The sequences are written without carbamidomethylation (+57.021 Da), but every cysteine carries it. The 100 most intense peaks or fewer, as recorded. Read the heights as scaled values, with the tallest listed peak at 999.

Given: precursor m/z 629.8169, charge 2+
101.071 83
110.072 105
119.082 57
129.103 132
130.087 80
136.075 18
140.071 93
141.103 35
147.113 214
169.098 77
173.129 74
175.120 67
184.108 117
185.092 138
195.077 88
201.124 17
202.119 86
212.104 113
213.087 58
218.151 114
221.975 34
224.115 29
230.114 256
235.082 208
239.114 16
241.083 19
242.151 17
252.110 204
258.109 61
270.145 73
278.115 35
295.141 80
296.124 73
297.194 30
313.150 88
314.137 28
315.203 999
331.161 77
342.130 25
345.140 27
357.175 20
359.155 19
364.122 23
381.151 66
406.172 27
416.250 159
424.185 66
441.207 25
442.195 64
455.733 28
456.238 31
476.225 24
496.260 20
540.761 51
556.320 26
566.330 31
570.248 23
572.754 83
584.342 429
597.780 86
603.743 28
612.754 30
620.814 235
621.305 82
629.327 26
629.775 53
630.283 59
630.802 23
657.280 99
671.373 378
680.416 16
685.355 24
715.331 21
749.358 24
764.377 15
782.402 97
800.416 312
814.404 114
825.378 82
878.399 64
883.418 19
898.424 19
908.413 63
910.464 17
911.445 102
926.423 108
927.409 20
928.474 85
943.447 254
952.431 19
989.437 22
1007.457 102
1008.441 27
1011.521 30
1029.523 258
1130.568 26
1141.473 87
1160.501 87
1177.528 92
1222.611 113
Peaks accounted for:
147.113,y1 +K
218.151,y2 +A
315.203,y3 +P
416.250,y4 +T
584.342,y6 +PA
671.373,y7 +S
800.416,y8 +E
928.474,y9 +Q
1029.523,y10 +T
1130.568,y11 +T
230.114,b2 +QT
331.161,b3 +T
129.103,y1-18
130.087,y1-17
201.124,y2-17
297.194,y3-18
566.330,y6-18
782.402,y8-18
910.464,y9-18
911.445,y9-17
455.733,y9-18^2+
1011.521,y10-18
212.104,b2-18
213.087,b2-17
313.150,b3-18
314.137,b3-17
441.207,b4-18
442.195,b4-17
570.248,b5-18
657.280,b6-18
825.378,b8-18
926.423,b9-18
927.409,b9-17
101.071,a1
202.119,a2
620.814,prec-18^2+
621.305,prec-17^2+
141.103,internal PA-28
169.098,internal PA
185.092,internal SP
258.109,internal QE
270.145,internal PAT
345.140,internal QES
357.175,internal SPAT
359.155,internal TQE
456.238,y9-18^2+ iso1
Assignment: QTTQESPATPAK
Confidence: very strong
Not ruled out: none found
Explained intensity: 63%
Order not shown by the fragments: P7-A8

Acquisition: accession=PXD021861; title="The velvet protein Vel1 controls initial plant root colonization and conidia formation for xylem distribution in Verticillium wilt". Species: Verticillium dahliae JR2. The sample: strain: JR2; material: mycelium; medium: potato dextrose medium; time: 72 h growth; extract: GFP-Trap affinity pull-down. Proteins were subjected to digestion with trypsin. The instrument in this experiment was Q Exactive HF. These are deconvoluted peaks, so an ion of higher charge, the precursor included, can appear at its 1+ m/z.